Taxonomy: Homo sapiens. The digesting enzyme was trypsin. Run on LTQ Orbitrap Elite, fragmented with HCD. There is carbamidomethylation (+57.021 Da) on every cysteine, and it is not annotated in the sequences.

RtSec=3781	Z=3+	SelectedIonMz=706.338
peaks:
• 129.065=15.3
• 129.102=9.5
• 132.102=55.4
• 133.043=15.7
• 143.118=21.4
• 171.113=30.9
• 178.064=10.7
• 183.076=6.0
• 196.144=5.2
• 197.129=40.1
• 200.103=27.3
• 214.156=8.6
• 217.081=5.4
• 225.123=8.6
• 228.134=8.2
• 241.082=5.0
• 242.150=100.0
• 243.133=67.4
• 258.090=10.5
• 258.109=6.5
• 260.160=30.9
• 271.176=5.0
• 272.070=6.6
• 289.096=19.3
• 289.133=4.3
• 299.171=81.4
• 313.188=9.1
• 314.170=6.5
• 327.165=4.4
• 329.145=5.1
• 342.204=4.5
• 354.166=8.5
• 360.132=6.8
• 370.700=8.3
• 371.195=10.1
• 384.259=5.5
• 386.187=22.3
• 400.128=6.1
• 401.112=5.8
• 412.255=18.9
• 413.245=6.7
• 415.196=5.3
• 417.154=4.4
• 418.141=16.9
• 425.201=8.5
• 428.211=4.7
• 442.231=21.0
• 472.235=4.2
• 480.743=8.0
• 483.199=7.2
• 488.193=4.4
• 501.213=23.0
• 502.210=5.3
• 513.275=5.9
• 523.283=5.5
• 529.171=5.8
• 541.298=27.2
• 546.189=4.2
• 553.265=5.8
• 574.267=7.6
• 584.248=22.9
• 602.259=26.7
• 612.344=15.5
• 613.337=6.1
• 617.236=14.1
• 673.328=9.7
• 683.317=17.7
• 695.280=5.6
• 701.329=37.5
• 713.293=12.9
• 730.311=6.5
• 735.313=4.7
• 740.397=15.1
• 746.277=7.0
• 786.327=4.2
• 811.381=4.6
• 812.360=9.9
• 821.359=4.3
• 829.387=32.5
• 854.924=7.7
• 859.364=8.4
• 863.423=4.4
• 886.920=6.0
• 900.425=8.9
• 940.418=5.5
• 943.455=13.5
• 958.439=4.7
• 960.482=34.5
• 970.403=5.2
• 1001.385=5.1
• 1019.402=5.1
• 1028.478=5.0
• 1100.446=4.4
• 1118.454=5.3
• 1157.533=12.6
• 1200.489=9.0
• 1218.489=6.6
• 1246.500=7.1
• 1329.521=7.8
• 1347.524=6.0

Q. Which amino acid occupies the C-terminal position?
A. The residue is leucine or isoleucine (L/I).

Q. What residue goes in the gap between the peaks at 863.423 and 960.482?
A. The gap amounts to 97.059; the matching residue is proline (P) at residue mass 97.053.

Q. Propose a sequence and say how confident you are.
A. VAQLEAQCQEPCKDTVQI
Assignment confidence: very strong

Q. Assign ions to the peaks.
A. 132.102: y1 +I; 260.160: y2 +Q; 863.423: y7; 960.482: y8 +P; 480.743: y8^2; 171.113: b2 +VA; 299.171: b3 +Q; 412.255: b4 +L; 541.298: b5 +E; 740.397: b7 +AQ; 900.425: b8 +C; 1028.478: b9 +Q; 1157.533: b10 +E; 242.150: y2-18; 243.133: y2-17; 342.204: y3-17; 943.455: y8-17; 472.235: y8-17^2; 523.283: b5-18; 143.118: a2; 271.176: a3; 384.259: a4; 313.188: int AQL; 314.170: int LEA; 329.145: int EAQ; 360.132: int AQC; 371.195: int QLE; 386.187: int PCK; 400.128: int CQE-18; 417.154: int QCQ; 418.141: int CQE; 442.231: int AQLE; 488.193: int AQCQ; 501.213: int PCKD; 602.259: int PCKDT; 701.329: int PCKDTV; 133.043: Imm-C(cam)

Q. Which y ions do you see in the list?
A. y1, y2, y7 and y8.

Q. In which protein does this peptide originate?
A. Fibrinogen gamma chain (FGG, P02679), residues 154 to 171.